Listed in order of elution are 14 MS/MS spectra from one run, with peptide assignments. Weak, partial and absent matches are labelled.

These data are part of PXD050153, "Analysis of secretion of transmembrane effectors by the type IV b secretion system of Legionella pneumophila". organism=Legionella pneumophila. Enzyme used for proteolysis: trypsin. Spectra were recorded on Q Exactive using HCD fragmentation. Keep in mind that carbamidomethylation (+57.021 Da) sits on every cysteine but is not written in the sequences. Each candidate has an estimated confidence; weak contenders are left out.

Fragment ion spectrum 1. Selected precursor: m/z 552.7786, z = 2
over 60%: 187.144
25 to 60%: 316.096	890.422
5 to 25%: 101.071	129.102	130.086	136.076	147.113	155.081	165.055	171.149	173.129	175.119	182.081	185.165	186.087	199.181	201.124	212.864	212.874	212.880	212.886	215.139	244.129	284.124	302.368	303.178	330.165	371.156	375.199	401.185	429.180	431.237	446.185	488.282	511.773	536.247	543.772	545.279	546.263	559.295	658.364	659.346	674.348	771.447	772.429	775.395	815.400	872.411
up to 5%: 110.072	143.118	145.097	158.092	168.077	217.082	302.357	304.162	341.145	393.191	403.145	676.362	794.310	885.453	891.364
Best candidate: QGM(+15.99)LLN(+0.98)QQR, likely, 65%; or QGM(+15.99)LLNQ(+0.98)QR, long shot, 10%; or QGM(+15.99)LLNQQ(+0.98)R, long shot, 10%; or Q(+0.98)GM(+15.99)LLNQQR, long shot, 5%
Same sequence; the site is what is uncertain.
What each peak is for the first candidate:
m/z 101.071: a1
m/z 158.092: a2
m/z 168.077: b2-H2O
m/z 175.119: y1
m/z 186.087: b2
m/z 303.178: y2
m/z 316.096: b3-NH3
m/z 429.180: b4-NH3
m/z 431.237: y3
m/z 543.772: parent-H2O 2+
m/z 546.263: y4
m/z 559.295: b5
m/z 659.346: y5
m/z 772.429: y6

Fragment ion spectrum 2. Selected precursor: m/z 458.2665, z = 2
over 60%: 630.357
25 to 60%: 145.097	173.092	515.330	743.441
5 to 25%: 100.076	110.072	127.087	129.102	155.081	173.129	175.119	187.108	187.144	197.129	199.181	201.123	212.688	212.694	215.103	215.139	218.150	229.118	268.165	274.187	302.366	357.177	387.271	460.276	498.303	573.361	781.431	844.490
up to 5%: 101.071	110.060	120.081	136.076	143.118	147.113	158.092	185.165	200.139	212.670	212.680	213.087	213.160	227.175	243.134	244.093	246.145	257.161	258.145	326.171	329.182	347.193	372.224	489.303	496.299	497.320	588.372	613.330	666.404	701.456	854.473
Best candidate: ATIN(+0.98)QLVR, near certain, 99%
Modified residues: deamidation on N4 | Error: -0.1 ppm | Share of listed intensity explained: 67% | Bond coverage: 7 of 7
What each peak is:
m/z 101.071: imm Q
m/z 145.097: a2
m/z 155.081: b2-H2O
m/z 158.092: y1-NH3
m/z 173.092: b2
m/z 175.119: y1
m/z 185.165: int. LV-CO
m/z 187.144: int. TI-CO
m/z 197.129: int. TI-H2O
m/z 201.123: int. IN(+0.98)-CO
m/z 213.160: int. LV
m/z 215.139: int. TI
m/z 229.118: int. IN(+0.98)
m/z 244.093: int. N(+0.98)Q
m/z 257.161: y2-NH3
m/z 268.165: b3-H2O
m/z 274.187: y2
m/z 357.177: int. IN(+0.98)Q
m/z 372.224: y6 2+
m/z 387.271: y3
m/z 497.320: y4-H2O
m/z 498.303: y4-NH3
m/z 515.330: y4
m/z 613.330: y5-NH3
m/z 630.357: y5
m/z 743.441: y6
m/z 844.490: y7

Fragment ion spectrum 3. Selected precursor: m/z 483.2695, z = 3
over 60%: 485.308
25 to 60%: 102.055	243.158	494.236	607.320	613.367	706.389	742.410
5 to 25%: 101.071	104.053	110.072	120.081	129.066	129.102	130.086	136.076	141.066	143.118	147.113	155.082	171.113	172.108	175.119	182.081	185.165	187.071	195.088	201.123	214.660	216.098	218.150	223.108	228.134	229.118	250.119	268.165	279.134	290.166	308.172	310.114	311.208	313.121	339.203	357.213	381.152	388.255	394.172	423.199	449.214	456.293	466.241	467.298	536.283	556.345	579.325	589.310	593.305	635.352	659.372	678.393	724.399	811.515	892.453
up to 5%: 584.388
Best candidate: ADGHLLVEGAPGLAK, near certain, 99%
Modified residues: none | Error: +2.5 ppm | Share of listed intensity explained: 73% | Bond coverage: 11 of 14 | Termini: one end was not made by the enzyme
What each peak is:
m/z 101.071: int. GA-CO
m/z 102.055: imm E
m/z 110.072: imm H
m/z 129.066: int. GA
m/z 129.102: y1-H2O
m/z 130.086: y1-NH3
m/z 143.118: int. GL-CO
m/z 147.113: y1
m/z 155.082: int. PG
m/z 171.113: int. GL
m/z 187.071: b2
m/z 195.088: int. GH
m/z 201.123: y2-NH3
m/z 216.098: a3
m/z 218.150: y2
m/z 229.118: int. VE
m/z 243.158: y5 2+
m/z 268.165: int. PGL
m/z 308.172: int. GHL
m/z 310.114: int. DGH
m/z 339.203: int. APGL
m/z 381.152: b4
m/z 388.255: y4
m/z 423.199: int. DGHL
m/z 466.241: a5
m/z 485.308: y5
m/z 494.236: b5
m/z 556.345: y6
m/z 579.325: a6
m/z 589.310: b6-H2O
m/z 607.320: b6
m/z 613.367: y7
m/z 678.393: a7
m/z 706.389: b7
m/z 724.399: y8-H2O
m/z 742.410: y8
m/z 892.453: b9

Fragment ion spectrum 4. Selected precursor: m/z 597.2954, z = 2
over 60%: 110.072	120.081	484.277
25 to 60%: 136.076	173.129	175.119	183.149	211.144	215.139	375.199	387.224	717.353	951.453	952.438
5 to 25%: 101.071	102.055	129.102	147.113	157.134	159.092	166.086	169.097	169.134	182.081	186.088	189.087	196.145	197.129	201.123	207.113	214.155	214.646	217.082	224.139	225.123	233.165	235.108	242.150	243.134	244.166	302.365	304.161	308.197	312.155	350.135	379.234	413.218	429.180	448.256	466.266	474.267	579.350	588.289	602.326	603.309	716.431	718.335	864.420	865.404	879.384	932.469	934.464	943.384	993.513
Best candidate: QLSFDQ(+0.98)VAER, toss-up, 60%; or Q(+0.98)LSFDQVAER, long shot, 30%
Same sequence; the site is what is uncertain.
What each peak is for the first candidate:
m/z 101.071: a1
m/z 102.055: imm E
m/z 120.081: imm F
m/z 175.119: y1
m/z 214.155: a2
m/z 224.139: b2-H2O
m/z 225.123: b2-NH3
m/z 242.150: b2
m/z 304.161: y2
m/z 312.155: b3-NH3
m/z 350.135: int. SFD
m/z 375.199: y3
m/z 474.267: y4
m/z 588.289: parent-H2O 2+
m/z 603.309: y5
m/z 718.335: y6
m/z 865.404: y7
m/z 952.438: y8

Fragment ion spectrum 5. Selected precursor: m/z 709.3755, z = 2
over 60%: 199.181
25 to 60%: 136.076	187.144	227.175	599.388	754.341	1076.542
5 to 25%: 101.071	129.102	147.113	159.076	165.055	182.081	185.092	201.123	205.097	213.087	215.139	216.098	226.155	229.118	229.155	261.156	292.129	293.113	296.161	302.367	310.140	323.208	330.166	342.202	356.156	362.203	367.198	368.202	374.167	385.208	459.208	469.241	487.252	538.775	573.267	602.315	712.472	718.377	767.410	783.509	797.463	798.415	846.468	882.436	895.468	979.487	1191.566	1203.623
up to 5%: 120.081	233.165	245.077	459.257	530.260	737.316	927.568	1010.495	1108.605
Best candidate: TLDELKNEITGGK, likely, 80%; or something else, long shot, 20%
What each peak is:
m/z 129.102: y1-H2O
m/z 147.113: y1
m/z 187.144: a2
m/z 215.139: b2
m/z 261.156: y3
m/z 330.166: b3
m/z 362.203: y4
m/z 459.208: b4
m/z 602.315: y11 2+
m/z 718.377: y7
m/z 846.468: y8
m/z 1203.623: y11

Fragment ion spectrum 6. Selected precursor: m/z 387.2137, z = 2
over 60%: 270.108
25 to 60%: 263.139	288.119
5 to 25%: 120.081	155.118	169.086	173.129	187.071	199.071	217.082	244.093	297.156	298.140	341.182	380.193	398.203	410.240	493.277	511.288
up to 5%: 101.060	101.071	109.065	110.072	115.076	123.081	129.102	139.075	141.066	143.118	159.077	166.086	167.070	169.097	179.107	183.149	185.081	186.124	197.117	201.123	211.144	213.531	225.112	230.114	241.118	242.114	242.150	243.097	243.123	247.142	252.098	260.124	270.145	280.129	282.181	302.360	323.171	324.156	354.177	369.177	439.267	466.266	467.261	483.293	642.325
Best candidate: IPAQTPF, very likely, 95%
Modified residues: none | Error: +1.2 ppm | Share of listed intensity explained: 19% | Bond coverage: 5 of 6 | Termini: one end was not made by the enzyme
What each peak is:
m/z 101.071: imm Q
m/z 120.081: imm F
m/z 166.086: y1
m/z 183.149: a2
m/z 211.144: b2
m/z 263.139: y2
m/z 282.181: b3
m/z 410.240: b4
m/z 483.293: a5
m/z 493.277: b5-H2O
m/z 511.288: b5
m/z 642.325: y6-H2O

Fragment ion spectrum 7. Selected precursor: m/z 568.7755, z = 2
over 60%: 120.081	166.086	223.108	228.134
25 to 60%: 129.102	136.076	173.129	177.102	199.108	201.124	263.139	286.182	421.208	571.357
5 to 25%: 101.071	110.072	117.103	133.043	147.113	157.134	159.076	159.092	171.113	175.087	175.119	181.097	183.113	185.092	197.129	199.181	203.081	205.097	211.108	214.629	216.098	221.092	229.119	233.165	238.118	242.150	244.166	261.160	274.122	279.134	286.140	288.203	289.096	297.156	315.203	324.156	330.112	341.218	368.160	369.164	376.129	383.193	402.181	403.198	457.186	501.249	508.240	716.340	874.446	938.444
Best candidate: VQLCQSPTGF, near certain, 99%
Modified residues: only the fixed ones | Error: +2.9 ppm | Share of listed intensity explained: 41% | Bond coverage: 8 of 9 | Termini: one end was not made by the enzyme
What each peak is:
m/z 101.071: imm Q
m/z 120.081: imm F
m/z 133.043: imm C(cam)
m/z 166.086: y1
m/z 205.097: y2-H2O
m/z 211.108: b2-NH3
m/z 223.108: y2
m/z 228.134: b2
m/z 286.140: int. SPT
m/z 324.156: y3
m/z 341.218: b3
m/z 376.129: int. CQS
m/z 402.181: int. QLC
m/z 403.198: y4-H2O
m/z 421.208: y4
m/z 501.249: b4
m/z 508.240: y5
m/z 716.340: b6

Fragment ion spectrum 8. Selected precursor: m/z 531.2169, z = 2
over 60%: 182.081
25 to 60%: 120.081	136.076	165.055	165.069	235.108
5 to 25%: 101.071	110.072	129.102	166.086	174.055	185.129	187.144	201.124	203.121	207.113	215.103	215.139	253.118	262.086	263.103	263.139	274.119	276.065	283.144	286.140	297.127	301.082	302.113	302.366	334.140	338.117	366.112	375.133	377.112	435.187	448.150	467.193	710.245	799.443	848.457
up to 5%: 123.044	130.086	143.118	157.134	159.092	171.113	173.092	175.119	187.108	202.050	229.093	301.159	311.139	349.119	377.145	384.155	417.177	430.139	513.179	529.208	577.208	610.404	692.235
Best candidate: DFATCDVAY, near certain, 99%
Modified residues: only the fixed ones | Error: +2.0 ppm | Share of listed intensity explained: 53% | Bond coverage: 6 of 8 | Termini: one end was not made by the enzyme
What each peak is:
m/z 120.081: imm F
m/z 136.076: imm Y
m/z 143.118: int. VA-CO
m/z 171.113: int. VA
m/z 173.092: int. AT
m/z 182.081: y1
m/z 187.108: int. DV-CO
m/z 215.103: int. DV
m/z 235.108: a2
m/z 253.118: y2
m/z 262.086: int. TC
m/z 263.103: b2
m/z 276.065: int. CD
m/z 286.140: int. DVA
m/z 334.140: b3
m/z 375.133: int. CDV
m/z 377.112: int. TCD
m/z 417.177: b4-H2O
m/z 435.187: b4
m/z 448.150: int. ATCD
m/z 577.208: b5-H2O
m/z 692.235: b6-H2O
m/z 710.245: b6

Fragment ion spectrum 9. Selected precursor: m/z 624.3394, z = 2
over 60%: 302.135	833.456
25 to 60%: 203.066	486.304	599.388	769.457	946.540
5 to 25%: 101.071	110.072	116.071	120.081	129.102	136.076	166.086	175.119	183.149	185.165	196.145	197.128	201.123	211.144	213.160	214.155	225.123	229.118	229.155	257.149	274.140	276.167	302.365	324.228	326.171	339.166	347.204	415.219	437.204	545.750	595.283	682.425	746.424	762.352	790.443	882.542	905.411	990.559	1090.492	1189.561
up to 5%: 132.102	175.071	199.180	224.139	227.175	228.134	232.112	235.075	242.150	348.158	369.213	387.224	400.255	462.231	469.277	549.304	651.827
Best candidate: TIEASIM(+15.99)PGKGK, toss-up, 45%; or something else, toss-up, 55%
What each peak is:
m/z 129.102: y1-H2O
m/z 197.128: b2-H2O
m/z 326.171: b3-H2O
m/z 348.158: int. SIM(+15.99)
m/z 387.224: a4
m/z 415.219: b4
m/z 469.277: y5-NH3
m/z 486.304: y5
m/z 682.425: y7-CH4SO
m/z 746.424: y7
m/z 769.457: y8-CH4SO
m/z 833.456: y8

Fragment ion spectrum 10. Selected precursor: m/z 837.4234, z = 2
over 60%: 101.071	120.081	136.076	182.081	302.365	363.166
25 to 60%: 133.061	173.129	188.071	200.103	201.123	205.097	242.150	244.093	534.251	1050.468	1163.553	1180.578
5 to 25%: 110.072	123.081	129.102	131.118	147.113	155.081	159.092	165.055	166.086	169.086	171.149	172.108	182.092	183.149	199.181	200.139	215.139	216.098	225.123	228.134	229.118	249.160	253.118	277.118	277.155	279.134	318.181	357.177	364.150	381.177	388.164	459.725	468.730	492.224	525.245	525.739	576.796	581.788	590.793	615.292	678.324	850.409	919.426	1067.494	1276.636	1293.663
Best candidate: QDLSQLHNMLIQAY, near certain, 99%
Modified residues: none | Error: +4.8 ppm | Share of listed intensity explained: 58% | Bond coverage: 8 of 13 | Termini: one end was not made by the enzyme
What each peak is:
m/z 101.071: a1
m/z 110.072: imm H
m/z 136.076: imm Y
m/z 172.108: int. QA-CO
m/z 173.129: int. LS-CO
m/z 182.081: y1
m/z 200.103: int. QA
m/z 201.123: int. LS
m/z 216.098: a2
m/z 229.118: int. DL
m/z 242.150: int. QL
m/z 244.093: b2
m/z 253.118: y2
m/z 357.177: b3
m/z 363.166: y3-H2O
m/z 364.150: y3-NH3
m/z 381.177: y3
m/z 459.725: b8-H2O 2+
m/z 468.730: b8 2+
m/z 525.245: b9-H2O 2+
m/z 525.739: b9-NH3 2+
m/z 534.251: b9 2+
m/z 581.788: b10-H2O 2+
m/z 590.793: b10 2+
m/z 919.426: b8-NH3
m/z 1050.468: b9-NH3
m/z 1067.494: b9
m/z 1163.553: b10-NH3
m/z 1180.578: b10
m/z 1276.636: b11-NH3
m/z 1293.663: b11

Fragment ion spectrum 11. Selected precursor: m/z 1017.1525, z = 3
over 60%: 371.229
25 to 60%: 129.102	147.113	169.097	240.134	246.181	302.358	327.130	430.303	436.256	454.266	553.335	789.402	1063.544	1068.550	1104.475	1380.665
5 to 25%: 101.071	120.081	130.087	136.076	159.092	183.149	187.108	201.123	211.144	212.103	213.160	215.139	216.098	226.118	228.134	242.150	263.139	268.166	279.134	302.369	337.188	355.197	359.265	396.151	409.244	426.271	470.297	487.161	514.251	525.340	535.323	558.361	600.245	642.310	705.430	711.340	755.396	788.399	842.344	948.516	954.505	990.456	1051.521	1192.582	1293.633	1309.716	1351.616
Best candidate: VSGPLVSQWNPNDCLSTEDDQFQALVK via the M+2 peak, very likely, 90%
Modified residues: only the fixed ones | Share of listed intensity explained: 62% | Bond coverage: 16 of 26
What each peak is:
m/z 101.071: imm Q
m/z 120.081: imm F
m/z 129.102: y1-H2O
m/z 130.087: y1-NH3
m/z 147.113: y1
m/z 159.092: imm W
m/z 169.097: b2-H2O
m/z 183.149: int. PL-CO
m/z 187.108: b2
m/z 201.123: int. LS
m/z 211.144: int. PL
m/z 212.103: int. NP
m/z 213.160: int. LV
m/z 216.098: int. SQ
m/z 226.118: b3-H2O
m/z 246.181: y2
m/z 268.166: int. GPL
m/z 327.130: int. PND
m/z 355.197: int. SGPL
m/z 359.265: y3
m/z 426.271: a5
m/z 430.303: y4
m/z 436.256: b5-H2O
m/z 454.266: b5
m/z 487.161: int. PNDC
m/z 525.340: a6
m/z 535.323: b6-H2O
m/z 553.335: b6
m/z 558.361: y5
m/z 600.245: int. PNDCL
m/z 705.430: y6
m/z 948.516: y8
m/z 954.505: b9
m/z 990.456: y17 2+
m/z 1051.521: b10-NH3
m/z 1063.544: y9
m/z 1068.550: b10
m/z 1192.582: y10
m/z 1293.633: y11
m/z 1380.665: y12

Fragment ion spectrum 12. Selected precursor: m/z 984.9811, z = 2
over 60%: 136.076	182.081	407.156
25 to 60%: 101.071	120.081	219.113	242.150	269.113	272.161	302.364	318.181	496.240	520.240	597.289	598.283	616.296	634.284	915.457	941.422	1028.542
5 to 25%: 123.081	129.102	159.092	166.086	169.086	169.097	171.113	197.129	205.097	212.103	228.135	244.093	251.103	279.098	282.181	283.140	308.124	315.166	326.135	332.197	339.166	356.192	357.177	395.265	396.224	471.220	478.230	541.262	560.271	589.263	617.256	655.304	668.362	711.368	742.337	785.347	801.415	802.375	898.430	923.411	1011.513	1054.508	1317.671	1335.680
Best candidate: YDQLNPALLGTDATGLGSY, near certain, 99%
Modified residues: none | Error: +0.0 ppm | Share of listed intensity explained: 69% | Bond coverage: 12 of 18 | Termini: one end was not made by the enzyme
What each peak is:
m/z 101.071: imm Q
m/z 136.076: imm Y
m/z 169.097: int. PA
m/z 171.113: int. LG
m/z 182.081: y1
m/z 212.103: int. NP
m/z 228.135: int. LN
m/z 242.150: int. QL
m/z 244.093: int. DQ
m/z 251.103: a2
m/z 269.113: y2
m/z 272.161: int. LGT
m/z 279.098: b2
m/z 282.181: int. PAL
m/z 283.140: int. NPA
m/z 308.124: y3-H2O
m/z 315.166: int. GLGS
m/z 326.135: y3
m/z 356.192: int. QLN
m/z 357.177: int. DQL
m/z 395.265: int. PALL
m/z 396.224: int. LNPA
m/z 407.156: b3
m/z 471.220: int. DQLN
m/z 478.230: y5-H2O
m/z 496.240: y5
m/z 520.240: b4
m/z 597.289: y6
m/z 617.256: b5-NH3
m/z 634.284: b5
m/z 785.347: b7-NH3
m/z 802.375: b7
m/z 898.430: b8-NH3
m/z 915.457: b8
m/z 923.411: y10-H2O
m/z 941.422: y10
m/z 1011.513: b9-NH3
m/z 1028.542: b9
m/z 1054.508: y11
m/z 1317.671: y14-H2O
m/z 1335.680: y14

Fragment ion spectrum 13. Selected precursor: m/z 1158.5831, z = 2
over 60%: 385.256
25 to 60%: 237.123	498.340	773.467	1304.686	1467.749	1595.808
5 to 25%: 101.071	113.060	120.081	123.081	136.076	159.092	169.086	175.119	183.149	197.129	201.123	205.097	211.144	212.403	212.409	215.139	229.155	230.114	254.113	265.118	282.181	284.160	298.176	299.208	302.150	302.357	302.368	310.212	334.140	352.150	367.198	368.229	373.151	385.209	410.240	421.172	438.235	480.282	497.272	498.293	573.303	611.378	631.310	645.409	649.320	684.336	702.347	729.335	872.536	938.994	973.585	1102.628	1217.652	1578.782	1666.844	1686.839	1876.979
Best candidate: TYSSPLAQYSDETVQFLPLR via the M+1 peak, near certain, 99%
Modified residues: none | Share of listed intensity explained: 74% | Bond coverage: 16 of 19
What each peak is:
m/z 101.071: imm Q
m/z 120.081: imm F
m/z 136.076: imm Y
m/z 175.119: y1
m/z 183.149: int. PL-CO
m/z 201.123: int. TV
m/z 211.144: int. PL
m/z 237.123: a2
m/z 265.118: b2
m/z 282.181: int. PLA
m/z 298.176: int. SPL
m/z 334.140: b3-H2O
m/z 352.150: b3
m/z 368.229: y3-NH3
m/z 385.209: int. SSPL
m/z 385.256: y3
m/z 410.240: int. PLAQ
m/z 421.172: b4-H2O
m/z 498.340: y4
m/z 573.303: int. PLAQY
m/z 631.310: b6-H2O
m/z 645.409: y5
m/z 649.320: b6
m/z 702.347: b7-H2O
m/z 773.467: y6
m/z 872.536: y7
m/z 938.994: y16 2+
m/z 973.585: y8
m/z 1102.628: y9
m/z 1217.652: y10
m/z 1304.686: y11
m/z 1467.749: y12
m/z 1578.782: y13-NH3
m/z 1595.808: y13
m/z 1666.844: y14
m/z 1876.979: y16

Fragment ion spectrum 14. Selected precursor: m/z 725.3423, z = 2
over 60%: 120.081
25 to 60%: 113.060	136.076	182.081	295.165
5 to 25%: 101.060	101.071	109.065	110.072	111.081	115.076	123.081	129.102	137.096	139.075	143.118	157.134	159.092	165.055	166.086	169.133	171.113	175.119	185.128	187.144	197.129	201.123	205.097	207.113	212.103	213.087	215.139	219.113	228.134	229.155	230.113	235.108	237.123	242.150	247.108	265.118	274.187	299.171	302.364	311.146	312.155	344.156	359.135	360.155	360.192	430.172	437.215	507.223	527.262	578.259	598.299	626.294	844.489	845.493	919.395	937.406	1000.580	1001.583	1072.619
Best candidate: AYTQNPDFFALY, likely, 75%; or something else, long shot, 25%
What each peak is:
m/z 101.071: imm Q
m/z 120.081: imm F
m/z 136.076: imm Y
m/z 182.081: y1
m/z 207.113: a2
m/z 235.108: b2
m/z 295.165: y2
m/z 344.156: int. TQN
m/z 360.155: int. PDF
m/z 507.223: int. YTQN
m/z 578.259: b5
m/z 919.395: b8-H2O
m/z 937.406: b8